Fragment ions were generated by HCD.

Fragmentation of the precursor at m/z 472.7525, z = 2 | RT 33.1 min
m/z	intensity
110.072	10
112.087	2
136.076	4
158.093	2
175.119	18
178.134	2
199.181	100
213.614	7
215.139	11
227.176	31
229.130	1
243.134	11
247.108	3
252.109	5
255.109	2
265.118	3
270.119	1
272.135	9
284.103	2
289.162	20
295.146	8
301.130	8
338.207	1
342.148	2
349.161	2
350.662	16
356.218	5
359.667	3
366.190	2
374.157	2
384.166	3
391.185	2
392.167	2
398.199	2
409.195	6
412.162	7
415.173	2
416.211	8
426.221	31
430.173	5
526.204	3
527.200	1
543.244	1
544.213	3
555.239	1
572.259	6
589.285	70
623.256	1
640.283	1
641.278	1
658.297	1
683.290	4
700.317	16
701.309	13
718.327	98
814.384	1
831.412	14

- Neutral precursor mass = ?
  Applying (m/z − 1.00728) × 2 yields 943.490 Da.

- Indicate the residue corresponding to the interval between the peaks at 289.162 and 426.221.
  A gap of 137.059 fits histidine (H), residue mass 137.059.

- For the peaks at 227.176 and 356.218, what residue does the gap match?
  The interval measures 129.042 and matches glutamate (E), residue mass 129.043.

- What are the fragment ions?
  [(110.072, "imm. H"), (112.087, "imm. R-NH3"), (136.076, "imm. Y"), (158.093, "y1-NH3"), (175.119, "y1"), (199.181, "a2"), (215.139, "internal LE-CO"), (227.176, "b2"), (243.134, "internal LE"), (252.109, "internal HN"), (272.135, "y2-NH3"), (289.162, "y2"), (295.146, "y4++"), (301.130, "internal YH"), (338.207, "b3-H2O"), (350.662, "y5-H2O++"), (356.218, "b3"), (359.667, "y5++"), (409.195, "y3-NH3"), (412.162, "internal EYH-H2O"), (415.173, "internal YHN"), (416.211, "y6++"), (426.221, "y3"), (430.173, "internal EYH"), (544.213, "internal EYHN"), (572.259, "y4-NH3"), (589.285, "y4"), (700.317, "y5-H2O"), (718.327, "y5"), (814.384, "y6-NH3"), (831.412, "y6")]

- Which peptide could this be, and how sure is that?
  LLEYHNR (prob. 99%)